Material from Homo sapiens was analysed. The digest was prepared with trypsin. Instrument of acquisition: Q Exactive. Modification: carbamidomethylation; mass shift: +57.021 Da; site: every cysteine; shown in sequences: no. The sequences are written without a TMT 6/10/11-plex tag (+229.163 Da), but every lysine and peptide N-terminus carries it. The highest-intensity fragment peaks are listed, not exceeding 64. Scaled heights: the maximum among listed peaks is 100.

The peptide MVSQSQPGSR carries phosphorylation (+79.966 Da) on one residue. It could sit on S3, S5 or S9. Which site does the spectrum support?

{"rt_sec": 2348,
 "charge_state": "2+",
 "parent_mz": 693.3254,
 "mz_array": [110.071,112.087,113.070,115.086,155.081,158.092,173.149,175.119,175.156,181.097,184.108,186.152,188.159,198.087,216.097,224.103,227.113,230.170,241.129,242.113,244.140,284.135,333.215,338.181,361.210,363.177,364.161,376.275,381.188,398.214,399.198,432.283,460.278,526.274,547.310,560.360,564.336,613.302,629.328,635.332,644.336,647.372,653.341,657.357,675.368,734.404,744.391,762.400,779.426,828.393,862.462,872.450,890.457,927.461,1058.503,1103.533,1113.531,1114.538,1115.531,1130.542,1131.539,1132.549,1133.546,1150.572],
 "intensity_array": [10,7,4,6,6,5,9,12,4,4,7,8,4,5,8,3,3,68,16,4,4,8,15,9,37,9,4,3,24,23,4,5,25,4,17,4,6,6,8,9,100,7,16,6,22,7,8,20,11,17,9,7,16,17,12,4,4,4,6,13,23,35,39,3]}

Ion(s) b5 at 762.400 and b6 at 890.457: match for S9, no match for S5. Modification at S9 explains b3 at 547.310, b4 at 675.368 and b5 at 762.400; modification at S3 does not. The modification is placed on S9, which gives MVSQSQPGS[Phospho]R.

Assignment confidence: high
Marked peaks: {"precursor-H3PO4 2+": 644.34, "cleaved tag": 230.17, "b1": 361.21, "b2": 460.28, "y4-H3PO4": 398.21, "b4": 675.37, "b5": 762.40, "y9-H3PO4": 927.46, "b3": 547.31, "y8-H3PO4": 828.39, "b6": 890.46, "a1": 333.22, "y1": 175.12, "a6": 862.46, "b5-H2O": 744.39, "int(SQ)": 216.10, "b6-H2O": 872.45, "a5": 734.40, "immonium R-NH3": 112.09, "a4": 647.37, "int(PG)": 155.08, "y6-H3PO4": 613.30, "b4-H2O": 657.36, "y1-NH3": 158.09, "a2": 432.28, "int(SQ-H2O)": 198.09, "y2-H3PO4": 244.14, "y5-H3PO4": 526.27}